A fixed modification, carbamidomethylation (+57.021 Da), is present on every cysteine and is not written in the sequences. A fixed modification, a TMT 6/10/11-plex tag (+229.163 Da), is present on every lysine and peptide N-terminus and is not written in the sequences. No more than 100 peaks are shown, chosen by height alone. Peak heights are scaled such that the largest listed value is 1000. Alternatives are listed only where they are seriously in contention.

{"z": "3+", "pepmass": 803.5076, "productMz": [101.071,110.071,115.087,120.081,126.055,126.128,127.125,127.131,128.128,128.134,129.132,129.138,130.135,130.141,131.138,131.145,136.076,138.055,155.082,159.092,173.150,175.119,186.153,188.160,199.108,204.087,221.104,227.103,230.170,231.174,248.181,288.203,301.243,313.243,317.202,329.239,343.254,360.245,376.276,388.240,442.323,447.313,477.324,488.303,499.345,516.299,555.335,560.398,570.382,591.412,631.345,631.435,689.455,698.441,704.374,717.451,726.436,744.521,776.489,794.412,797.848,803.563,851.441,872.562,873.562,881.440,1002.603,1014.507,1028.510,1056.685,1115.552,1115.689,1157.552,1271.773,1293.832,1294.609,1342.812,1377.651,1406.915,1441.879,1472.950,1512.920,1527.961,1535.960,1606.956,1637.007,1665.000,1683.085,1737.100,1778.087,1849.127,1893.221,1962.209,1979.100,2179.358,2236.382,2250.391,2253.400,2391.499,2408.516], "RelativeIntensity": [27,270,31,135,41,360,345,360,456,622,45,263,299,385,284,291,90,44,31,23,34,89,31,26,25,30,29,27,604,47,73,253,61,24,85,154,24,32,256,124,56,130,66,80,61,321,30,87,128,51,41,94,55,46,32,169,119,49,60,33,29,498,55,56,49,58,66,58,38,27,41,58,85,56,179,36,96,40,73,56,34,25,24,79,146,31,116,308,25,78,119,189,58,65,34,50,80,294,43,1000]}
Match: SAQPLPLKIEELALAK
ID confidence: near certain, 99%
Runners-up: none
Modifications: only the fixed ones
Elemental formula: C103[13C]12H197N22[15N]3O29
Mass error: -0.5 ppm
Bonds covered: 13 of 15
Protein: Apoptotic chromatin condensation inducer in the nucleus (ACIN1, Q9UKV3)
Organism: Homo sapiens
Fragment matches: 376.276 y1 +K | 447.313 y2 +A | 560.398 y3 +L | 631.435 y4 +A | 744.521 y5 +L | 1002.603 y7 +EE | 1115.689 y8 +I | 1472.950 y9 +K | 1683.085 y11 +PL | 1893.221 y13 +PL | 317.202 b1 +S | 388.240 b2 +A | 516.299 b3 +Q | 726.436 b5 +PL | 1293.832 b8 +PLK | 1406.915 b9 +I | 1535.960 b10 +E | 1665.000 b11 +E | 1778.087 b12 +L | 1849.127 b13 +A | 1962.209 b14 +L | 360.245 a2 | 488.303 a3 | 698.441 a5 | 1637.007 a11 | 2408.516 prec | 101.071 immonium Q | 230.170 intact tag | 126.128 reporter | 127.125 reporter | 127.131 reporter | 128.128 reporter | 128.134 reporter | 129.132 reporter | 129.138 reporter | 130.135 reporter | 130.141 reporter | 131.138 reporter | 131.145 reporter | 231.174 intact tag isotope

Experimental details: Sample from Homo sapiens. Conditions of this sample: material: esophageal biopsy; multiplexed: Barrett's esophagus, paired adjacent normal and non-Barrett's control biopsies. The peptides come from proteins digested with trypsin. Instrument of acquisition: Q Exactive HF-X. The peak lists were processed by MaxQuant, which moves fragments of known charge to their 1+ m/z.